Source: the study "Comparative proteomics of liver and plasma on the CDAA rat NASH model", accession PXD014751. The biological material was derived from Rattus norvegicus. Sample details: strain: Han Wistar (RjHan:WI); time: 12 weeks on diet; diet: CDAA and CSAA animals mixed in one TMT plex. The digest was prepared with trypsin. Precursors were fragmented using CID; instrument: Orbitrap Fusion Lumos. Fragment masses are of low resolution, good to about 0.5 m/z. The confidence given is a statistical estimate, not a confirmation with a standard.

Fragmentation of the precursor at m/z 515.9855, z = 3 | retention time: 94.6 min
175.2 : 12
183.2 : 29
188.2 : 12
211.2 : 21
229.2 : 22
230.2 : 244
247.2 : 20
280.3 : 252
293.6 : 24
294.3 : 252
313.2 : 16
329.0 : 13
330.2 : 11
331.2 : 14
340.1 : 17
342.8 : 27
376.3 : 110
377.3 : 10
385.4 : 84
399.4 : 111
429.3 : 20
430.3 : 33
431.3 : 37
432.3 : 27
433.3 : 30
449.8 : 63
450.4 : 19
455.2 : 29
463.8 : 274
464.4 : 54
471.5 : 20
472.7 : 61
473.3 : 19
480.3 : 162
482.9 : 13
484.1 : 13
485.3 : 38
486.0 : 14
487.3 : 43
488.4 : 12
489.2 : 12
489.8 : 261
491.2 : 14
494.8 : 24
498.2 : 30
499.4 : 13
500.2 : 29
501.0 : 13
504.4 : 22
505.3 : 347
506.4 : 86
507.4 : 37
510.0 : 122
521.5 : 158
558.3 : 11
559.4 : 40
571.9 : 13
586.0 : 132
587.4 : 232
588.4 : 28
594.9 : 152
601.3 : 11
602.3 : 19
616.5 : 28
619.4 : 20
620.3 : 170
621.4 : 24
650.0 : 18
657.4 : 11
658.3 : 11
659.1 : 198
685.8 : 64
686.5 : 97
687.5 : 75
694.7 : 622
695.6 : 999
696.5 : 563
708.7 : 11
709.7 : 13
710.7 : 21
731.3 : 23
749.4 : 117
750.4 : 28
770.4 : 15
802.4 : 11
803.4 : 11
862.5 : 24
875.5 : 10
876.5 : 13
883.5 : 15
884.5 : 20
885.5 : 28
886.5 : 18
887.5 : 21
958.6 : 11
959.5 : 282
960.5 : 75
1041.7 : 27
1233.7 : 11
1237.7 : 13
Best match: [TMT6plex]-K[TMT6plex]PLEDEK[TMT6plex]
Estimated probability: 99%
Mods: a TMT 6/10/11-plex tag on the N-terminus, a TMT 6/10/11-plex tag on K1 and a TMT 6/10/11-plex tag on K7
Monoisotopic mass: 1544.9382 Da
Error: -2.3 ppm
Bond coverage: 6 of 6
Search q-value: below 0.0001
Source protein: Glutathione S-transferase alpha-3 (Gsta3, P04904)
Residues: 205-211
Protein's organism: Rattus norvegicus
Observed mass: 1544.935 Da
Residues the ladder does not order: none
Assignments: 294.3 is b1++, 342.8 is b2++, 376.3 is y1, 377.3 is y1 13C, 399.4 is b3++, 463.8 is b4++, 480.3 is y6++, 487.3 is y2-H2O, 488.4 is y2-H2O 13C, 505.3 is y2, 506.4 is y2 13C, 510.0 is prec-H2O+++, 521.5 is b5++, 559.4 is a1, 586.0 is b6++, 587.4 is b1, 588.4 is b1 13C, 620.3 is y3, 621.4 is y3 13C, 749.4 is y4, 750.4 is y4 13C, 862.5 is y5, 959.5 is y6, 960.5 is y6 13C, 1041.7 is b5